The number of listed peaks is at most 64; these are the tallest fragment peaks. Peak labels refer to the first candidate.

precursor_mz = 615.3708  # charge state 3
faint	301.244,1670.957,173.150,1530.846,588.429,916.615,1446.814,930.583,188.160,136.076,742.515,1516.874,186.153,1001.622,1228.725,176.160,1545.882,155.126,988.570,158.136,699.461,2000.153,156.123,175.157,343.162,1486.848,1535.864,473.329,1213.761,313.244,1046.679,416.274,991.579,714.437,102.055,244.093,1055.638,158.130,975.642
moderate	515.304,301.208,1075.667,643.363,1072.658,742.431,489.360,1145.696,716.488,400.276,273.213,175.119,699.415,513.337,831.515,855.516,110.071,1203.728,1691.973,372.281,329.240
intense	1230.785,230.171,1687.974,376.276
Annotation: y1 +K[TMT6plex] (376.276); y2 +H (513.337); y3 +W (699.415); y6 +GK[TMT6plex]D (1228.725); b1 +[TMT6plex]-V (329.240); b2 +S (416.274); b7 (1145.696); a1 (301.244); Imm-H (110.071); tag ion (230.171)
Match: [TMT6plex]-VSSLGK[TMT6plex]DWHK[TMT6plex], probable, 90%
Chemical formula: C76[13C]12H141N18[15N]3O21 | Error: -1.0 ppm | Bonds covered: 6 of 9 | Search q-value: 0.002 | From protein: Cysteine-rich protein 2 (CRIP2, P52943) | Protein positions: 18-27

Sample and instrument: Organism of origin: Homo sapiens. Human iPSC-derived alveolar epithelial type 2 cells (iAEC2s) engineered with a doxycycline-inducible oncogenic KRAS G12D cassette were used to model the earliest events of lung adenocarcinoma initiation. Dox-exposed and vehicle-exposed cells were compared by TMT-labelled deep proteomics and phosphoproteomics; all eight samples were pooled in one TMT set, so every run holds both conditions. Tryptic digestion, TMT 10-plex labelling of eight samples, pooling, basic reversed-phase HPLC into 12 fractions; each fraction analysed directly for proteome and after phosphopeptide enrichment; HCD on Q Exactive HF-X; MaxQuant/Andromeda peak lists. Experimental condition: strain: iPSC line with NKX2-1 GFP and SFTPC tdTomato reporters; material: iPSC-derived alveolar epithelial type 2 cells; genotype: doxycycline-inducible KRAS G12D in AAVS1; extract: whole proteome; tmt mix: doxycycline vs vehicle. The sample was digested using trypsin. Acquisition instrument: Q Exactive HF-X. Fragment m/z values are singly charged equivalents where a charge could be assigned, and as recorded otherwise.